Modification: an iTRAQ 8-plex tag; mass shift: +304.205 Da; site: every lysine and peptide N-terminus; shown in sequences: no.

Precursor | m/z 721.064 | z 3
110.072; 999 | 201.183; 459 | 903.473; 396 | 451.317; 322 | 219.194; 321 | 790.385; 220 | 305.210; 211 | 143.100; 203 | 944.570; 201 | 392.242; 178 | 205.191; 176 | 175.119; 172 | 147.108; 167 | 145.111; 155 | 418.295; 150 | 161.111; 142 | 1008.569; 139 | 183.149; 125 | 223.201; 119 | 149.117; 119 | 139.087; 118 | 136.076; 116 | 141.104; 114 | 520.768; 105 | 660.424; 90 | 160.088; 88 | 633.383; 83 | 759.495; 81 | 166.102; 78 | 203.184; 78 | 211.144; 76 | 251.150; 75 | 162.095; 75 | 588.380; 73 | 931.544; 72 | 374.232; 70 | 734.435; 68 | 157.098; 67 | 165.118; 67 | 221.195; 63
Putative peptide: SPADDLHLPIAEM(ox)K (high, 90%)
Modifications: oxidation on M13; Calculated mass: 2160.1710 Da; Intensity explained: 43%; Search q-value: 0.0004; Taxon: Acanthochromis polyacanthus; Measured neutral mass: 2160.170 Da; Order not shown by the fragments: P2-D5, P9-M13
Peak assignments: Imm-H 110.072; intact tag 305.210; b1 392.242; y1 451.317; b7²⁺ 520.768; y4-CH4SO 734.435; b5 790.385; b6 903.473; y6-CH4SO 944.570; y6 1008.569

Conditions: Derived from Acanthochromis polyacanthus. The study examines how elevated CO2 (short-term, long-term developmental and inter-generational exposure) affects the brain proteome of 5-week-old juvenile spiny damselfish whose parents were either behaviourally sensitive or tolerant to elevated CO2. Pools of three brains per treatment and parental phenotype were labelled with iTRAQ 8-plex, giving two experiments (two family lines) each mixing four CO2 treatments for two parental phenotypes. Conditions of this sample: material: whole brain; time: juvenile, 5 weeks old; extract: protein, tryptic peptides, SCX fractionated; mixed channels: control and elevated CO2 (short-term, long-term, inter-generational) for sensitive and tolerant parental phenotypes. Enzyme: trypsin. Mass spectrometer used: Q Exactive HF.